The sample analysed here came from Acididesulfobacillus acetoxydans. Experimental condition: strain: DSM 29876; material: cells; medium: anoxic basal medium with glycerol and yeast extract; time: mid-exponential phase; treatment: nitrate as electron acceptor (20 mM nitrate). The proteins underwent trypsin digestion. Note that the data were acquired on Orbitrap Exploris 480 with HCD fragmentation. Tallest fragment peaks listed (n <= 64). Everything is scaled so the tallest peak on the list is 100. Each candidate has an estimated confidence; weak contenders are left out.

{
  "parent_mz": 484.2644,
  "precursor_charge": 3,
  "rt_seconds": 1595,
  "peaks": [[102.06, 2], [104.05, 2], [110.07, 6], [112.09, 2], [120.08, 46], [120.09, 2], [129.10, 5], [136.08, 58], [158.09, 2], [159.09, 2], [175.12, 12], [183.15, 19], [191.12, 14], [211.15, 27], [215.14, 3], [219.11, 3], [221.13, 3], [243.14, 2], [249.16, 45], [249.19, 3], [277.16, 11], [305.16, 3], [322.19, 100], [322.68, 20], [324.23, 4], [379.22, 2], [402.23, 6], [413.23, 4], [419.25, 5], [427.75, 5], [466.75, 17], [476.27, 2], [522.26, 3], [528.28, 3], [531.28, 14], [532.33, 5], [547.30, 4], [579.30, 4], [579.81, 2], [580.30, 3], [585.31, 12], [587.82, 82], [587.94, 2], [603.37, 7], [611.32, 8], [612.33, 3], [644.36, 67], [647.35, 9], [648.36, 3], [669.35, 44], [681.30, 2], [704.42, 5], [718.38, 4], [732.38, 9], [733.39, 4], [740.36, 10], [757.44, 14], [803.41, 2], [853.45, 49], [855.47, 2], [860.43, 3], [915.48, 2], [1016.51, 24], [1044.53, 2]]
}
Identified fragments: 102.06 immonium E | 112.09 immonium R-17 | 120.08 immonium F | 136.08 immonium Y | 158.09 y1-17 | 175.12 y1 | 215.14 LE-28 internal | 219.11 y3^2 | 243.14 LE internal | 249.16 a2 | 277.16 b2 | 305.16 y2-17 | 322.19 y2 | 402.23 y6^2 | 466.75 y7^2 | 528.28 LEER internal | 531.28 y8^2 | 579.30 y9-17^2 | 587.82 y9^2 | 647.35 y5 | 669.35 y10^2 | 915.48 y7-17 | 1044.53 y8-17
Peptide: LYLEERPLDFR
Confidence: very strong, 99%
Modified residues: none
Chemical formula: C67H103N17O19
Theoretical neutral mass: 1449.7616 Da
Intensity explained: 56%
Bond coverage: 9 of 10
Protein's organism: Acididesulfobacillus acetoxydans
Stretches of unproven order: P7-L8
Probable co-eluting peptide: LPLPAGIMR [z=2] - 211.15 b2 | 324.23 b3 | 419.25 y3 | 476.27 y4 | 547.30 y5 | 644.36 y6 | 757.44 y7